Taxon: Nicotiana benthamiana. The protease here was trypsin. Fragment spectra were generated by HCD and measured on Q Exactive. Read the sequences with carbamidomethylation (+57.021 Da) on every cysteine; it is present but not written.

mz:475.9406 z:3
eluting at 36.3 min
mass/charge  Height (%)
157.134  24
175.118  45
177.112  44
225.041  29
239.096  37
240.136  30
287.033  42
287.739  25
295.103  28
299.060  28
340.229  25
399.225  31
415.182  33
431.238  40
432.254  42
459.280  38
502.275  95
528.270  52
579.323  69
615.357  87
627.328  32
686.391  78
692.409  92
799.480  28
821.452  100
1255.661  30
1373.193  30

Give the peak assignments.
175.118 → y1
431.238 → y3
502.275 → y4
615.357 → y5
686.391 → y6
799.480 → y7
415.182 → b4
528.270 → b5
627.328 → b6
399.225 → internal DAIV

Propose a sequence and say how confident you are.
VEDAIVLALAQQR
Chance of being right: 99%

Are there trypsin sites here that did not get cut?
There are none.

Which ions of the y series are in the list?
y1, y3, y4, y5, y6 and y7.

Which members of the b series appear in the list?
b4, b5 and b6.